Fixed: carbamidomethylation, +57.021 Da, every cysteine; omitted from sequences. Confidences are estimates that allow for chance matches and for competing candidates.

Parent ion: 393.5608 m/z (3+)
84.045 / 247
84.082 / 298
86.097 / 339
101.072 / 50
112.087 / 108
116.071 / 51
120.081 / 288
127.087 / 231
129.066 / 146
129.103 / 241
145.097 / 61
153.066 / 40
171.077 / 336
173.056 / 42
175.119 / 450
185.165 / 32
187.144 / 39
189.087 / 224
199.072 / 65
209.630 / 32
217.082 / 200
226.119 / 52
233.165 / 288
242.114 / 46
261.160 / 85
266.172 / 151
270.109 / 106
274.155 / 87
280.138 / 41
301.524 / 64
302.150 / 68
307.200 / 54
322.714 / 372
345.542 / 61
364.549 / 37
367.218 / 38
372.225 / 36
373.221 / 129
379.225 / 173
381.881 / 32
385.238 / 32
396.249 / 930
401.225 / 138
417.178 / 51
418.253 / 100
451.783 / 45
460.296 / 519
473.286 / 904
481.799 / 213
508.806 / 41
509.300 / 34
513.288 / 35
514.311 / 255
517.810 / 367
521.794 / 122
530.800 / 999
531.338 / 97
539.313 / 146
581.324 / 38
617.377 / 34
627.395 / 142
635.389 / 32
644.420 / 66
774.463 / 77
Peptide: TDK[Carbamyl]FIISRR
Match confidence: probable, 90%
Modified residues: carbamylation on K3 | Elemental formula: C51H87N17O15 | Error: +3.2 ppm | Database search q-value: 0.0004 | Source protein: Large ribosomal subunit protein uL2 (rplB, A0A0S4KQJ1) | Location: 265-273 | Taxon: Candidatus Nitrospira | Order not shown by the fragments: S7-R8
Assignments: 530.80 (y8-17^2), 396.25 (y6^2), 473.29 (y7-17^2), 175.12 (y1), 322.71 (y5^2), 86.10 (immonium L/I), 233.17 (int. FI-28), 120.08 (immonium F), 514.31 (y4-17), 189.09 (a2), 481.80 (y7^2), 217.08 (b2), 266.17 (y4^2), 539.31 (y8^2), 627.40 (y5-17), 401.23 (y3-17), 112.09 (immonium R-17), 418.25 (y3), 531.34 (y4), 261.16 (int. FI), 774.46 (y6-17), 644.42 (y5), 199.07 (b2-18), 209.63 (y3^2)

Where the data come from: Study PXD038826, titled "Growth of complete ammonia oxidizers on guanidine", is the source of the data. Sampled organism(s): Candidatus Nitrospira inopinata. Proteomics of the comammox bacterium Nitrospira inopinata grown on guanidine or ammonium as sole substrate. The design compares protein expression between the two substrate treatments, with replicate cultures. Cells lysed in urea/thiourea, reduced with DTT, alkylated with iodoacetamide, trypsin digested, desalted on C18 ZipTips; nanoLC-MS on Q Exactive HF, Orbitrap MS 350-1550 m/z at 120,000 resolution. Proteins were subjected to digestion with trypsin. Acquisition: HCD on Q Exactive HF.